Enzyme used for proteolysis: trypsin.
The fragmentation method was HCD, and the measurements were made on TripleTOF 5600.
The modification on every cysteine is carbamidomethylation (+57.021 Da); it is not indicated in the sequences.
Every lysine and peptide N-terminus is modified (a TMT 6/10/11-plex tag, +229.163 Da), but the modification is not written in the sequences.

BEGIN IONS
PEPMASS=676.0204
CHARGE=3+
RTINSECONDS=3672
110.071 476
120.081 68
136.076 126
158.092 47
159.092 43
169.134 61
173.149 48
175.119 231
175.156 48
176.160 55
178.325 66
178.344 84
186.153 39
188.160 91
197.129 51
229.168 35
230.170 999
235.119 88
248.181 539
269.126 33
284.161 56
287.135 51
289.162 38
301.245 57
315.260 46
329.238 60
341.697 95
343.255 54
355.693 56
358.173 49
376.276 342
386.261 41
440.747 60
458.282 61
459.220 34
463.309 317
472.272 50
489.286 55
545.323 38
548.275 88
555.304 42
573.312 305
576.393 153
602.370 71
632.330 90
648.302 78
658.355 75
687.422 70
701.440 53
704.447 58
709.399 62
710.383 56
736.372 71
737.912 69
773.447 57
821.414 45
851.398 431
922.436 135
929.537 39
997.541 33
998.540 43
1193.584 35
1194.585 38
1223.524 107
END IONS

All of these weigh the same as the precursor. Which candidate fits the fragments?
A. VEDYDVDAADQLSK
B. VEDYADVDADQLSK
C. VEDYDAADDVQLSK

The answer is C. b and y ion matches: 9 for A, 9 for B and 11 for C.

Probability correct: 99%
Ions assigned:
ion	m/z
immonium Y	136.076
intact tag	230.170
a_1	301.245
b_1	329.238
y_1	376.276
b_2	458.282
y_2	463.309
b_3	573.312
y_3	576.393
y_4-NH3	687.422
y_4	704.447
b_4	736.372
b_5	851.398
b_6	922.436
b_9	1223.524